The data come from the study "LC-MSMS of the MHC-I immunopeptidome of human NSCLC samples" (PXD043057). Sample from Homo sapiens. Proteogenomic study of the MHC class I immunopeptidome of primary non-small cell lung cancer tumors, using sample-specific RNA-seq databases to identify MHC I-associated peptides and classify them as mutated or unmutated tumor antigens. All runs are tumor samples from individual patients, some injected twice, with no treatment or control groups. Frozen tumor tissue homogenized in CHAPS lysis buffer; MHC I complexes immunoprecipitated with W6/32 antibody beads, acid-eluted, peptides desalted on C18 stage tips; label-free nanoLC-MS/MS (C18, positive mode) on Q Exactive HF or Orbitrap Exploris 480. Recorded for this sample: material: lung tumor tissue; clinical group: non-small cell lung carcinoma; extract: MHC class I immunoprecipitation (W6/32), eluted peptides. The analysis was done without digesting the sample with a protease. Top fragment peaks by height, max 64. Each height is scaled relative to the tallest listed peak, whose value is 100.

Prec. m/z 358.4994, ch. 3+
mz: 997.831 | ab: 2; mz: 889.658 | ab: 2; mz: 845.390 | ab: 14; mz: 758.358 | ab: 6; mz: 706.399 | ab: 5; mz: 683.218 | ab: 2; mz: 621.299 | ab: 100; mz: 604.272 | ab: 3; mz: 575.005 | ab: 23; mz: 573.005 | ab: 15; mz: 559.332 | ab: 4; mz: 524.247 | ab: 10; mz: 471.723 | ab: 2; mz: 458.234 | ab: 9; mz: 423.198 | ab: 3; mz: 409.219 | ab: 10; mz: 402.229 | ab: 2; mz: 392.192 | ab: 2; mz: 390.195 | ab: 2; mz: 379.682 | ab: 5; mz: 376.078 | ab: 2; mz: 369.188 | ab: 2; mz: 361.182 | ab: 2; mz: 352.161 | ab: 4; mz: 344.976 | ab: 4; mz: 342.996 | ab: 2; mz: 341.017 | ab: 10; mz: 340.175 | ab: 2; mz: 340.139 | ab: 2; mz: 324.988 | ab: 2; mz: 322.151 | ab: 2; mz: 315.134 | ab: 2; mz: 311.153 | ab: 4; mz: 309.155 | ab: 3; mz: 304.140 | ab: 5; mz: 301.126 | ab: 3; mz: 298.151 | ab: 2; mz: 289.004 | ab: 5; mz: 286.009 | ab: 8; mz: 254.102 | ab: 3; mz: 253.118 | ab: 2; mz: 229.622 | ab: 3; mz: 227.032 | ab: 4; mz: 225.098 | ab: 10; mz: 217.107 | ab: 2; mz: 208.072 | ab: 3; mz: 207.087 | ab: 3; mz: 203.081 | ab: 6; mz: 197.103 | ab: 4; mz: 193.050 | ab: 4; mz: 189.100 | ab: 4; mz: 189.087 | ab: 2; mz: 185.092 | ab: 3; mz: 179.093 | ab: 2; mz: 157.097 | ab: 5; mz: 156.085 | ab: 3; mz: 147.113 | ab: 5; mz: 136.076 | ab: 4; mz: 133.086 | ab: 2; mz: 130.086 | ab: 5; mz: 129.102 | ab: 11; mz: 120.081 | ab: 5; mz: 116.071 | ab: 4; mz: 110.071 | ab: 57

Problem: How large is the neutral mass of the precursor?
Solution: In daltons, 1072.476, from (m/z − 1.00728) × 3.

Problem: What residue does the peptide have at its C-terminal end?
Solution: Tyrosine (Y).

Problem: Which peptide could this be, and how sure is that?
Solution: MPSHPDRAY
Assignment confidence: almost certain, 99%

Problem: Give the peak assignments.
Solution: 621.299 [y5], 110.071 [H immonium], 845.390 [y7], 409.219 [y3], 225.098 [internal-SH], 524.247 [y4], 758.358 [y6], 379.682 [y6^2], 304.140 [internal-PSH-18], 157.097 [internal-PS-28], 311.153 [y5^2], 136.076 [Y immonium], 197.103 [internal-SH-28], 185.092 [internal-PS], 604.272 [y5-17], 207.087 [internal-SH-18], 423.198 [y7^2], 471.723 [y8^2], 322.151 [internal-PSH], 369.188 [internal-PDR], 392.192 [y3-17], 253.118 [y2]

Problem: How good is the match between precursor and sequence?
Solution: That is an error of +0.3 ppm, since the calculated m/z is 358.4993.

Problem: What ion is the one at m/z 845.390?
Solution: The signal at m/z 845.390 corresponds to y7, namely the last 7 residues (SHPDRAY), charge 1+.